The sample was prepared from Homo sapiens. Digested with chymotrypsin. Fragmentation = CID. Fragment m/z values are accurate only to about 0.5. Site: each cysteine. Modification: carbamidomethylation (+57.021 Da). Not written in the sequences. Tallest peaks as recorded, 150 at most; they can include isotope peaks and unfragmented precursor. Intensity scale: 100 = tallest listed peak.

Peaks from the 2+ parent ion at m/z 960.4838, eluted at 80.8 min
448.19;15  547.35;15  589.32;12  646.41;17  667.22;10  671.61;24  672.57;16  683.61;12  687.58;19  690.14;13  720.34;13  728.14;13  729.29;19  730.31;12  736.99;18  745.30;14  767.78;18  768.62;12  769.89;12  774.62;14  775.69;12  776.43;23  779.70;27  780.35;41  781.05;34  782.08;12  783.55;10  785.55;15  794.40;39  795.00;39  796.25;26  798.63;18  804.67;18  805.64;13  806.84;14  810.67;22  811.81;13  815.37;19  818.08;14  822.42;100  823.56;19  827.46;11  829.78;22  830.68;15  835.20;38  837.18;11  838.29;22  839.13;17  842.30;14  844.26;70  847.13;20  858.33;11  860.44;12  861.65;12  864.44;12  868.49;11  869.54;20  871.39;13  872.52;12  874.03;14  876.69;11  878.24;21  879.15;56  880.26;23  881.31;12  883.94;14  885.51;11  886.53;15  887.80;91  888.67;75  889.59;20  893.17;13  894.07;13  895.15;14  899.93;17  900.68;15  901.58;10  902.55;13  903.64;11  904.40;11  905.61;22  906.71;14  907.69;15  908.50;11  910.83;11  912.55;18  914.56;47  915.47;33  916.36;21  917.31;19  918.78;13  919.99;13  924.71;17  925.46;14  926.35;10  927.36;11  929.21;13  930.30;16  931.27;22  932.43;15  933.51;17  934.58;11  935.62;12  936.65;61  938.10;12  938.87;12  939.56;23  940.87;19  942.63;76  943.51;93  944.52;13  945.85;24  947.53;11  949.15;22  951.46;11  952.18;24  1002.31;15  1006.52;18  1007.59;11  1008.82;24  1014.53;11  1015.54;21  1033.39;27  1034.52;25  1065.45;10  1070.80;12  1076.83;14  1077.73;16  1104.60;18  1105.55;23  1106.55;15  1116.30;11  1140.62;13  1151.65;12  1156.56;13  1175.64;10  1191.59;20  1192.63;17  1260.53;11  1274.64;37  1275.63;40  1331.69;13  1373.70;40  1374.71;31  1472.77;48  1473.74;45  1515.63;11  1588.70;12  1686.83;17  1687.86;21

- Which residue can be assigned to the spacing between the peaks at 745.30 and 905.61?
  The gap is 160.31, which matches cysteine (C) with carbamidomethylation, residue mass 160.03.

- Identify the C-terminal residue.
  It is glutamine (Q).

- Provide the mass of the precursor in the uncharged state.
  1918.953 Da, the result of (m/z minus 1.00728) times 2.

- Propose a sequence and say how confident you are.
  MISRTPEVTCVVVDVSQ
Estimated confidence: 0.99

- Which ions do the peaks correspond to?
  * 448.19 = y4
* 547.35 = y5
* 589.32 = b5
* 646.41 = y6
* 745.30 = y7
* 795.00 = y14 2+
* 815.37 = b7
* 844.26 = b15 2+
* 887.80 = b16 2+
* 905.61 = y8
* 906.71 = y8 M+1
* 914.56 = b8
* 915.47 = b8 M+1
* 951.46 = prec-H2O 2+
* 1006.52 = y9
* 1007.59 = y9 M+1
* 1015.54 = b9
* 1105.55 = y10
* 1106.55 = y10 M+1
* 1175.64 = b10
* 1274.64 = b11
* 1331.69 = y12
* 1373.70 = b12
* 1374.71 = b12 M+1
* 1472.77 = b13
* 1473.74 = b13 M+1
* 1588.70 = y14
* 1686.83 = b15
* 1687.86 = b15 M+1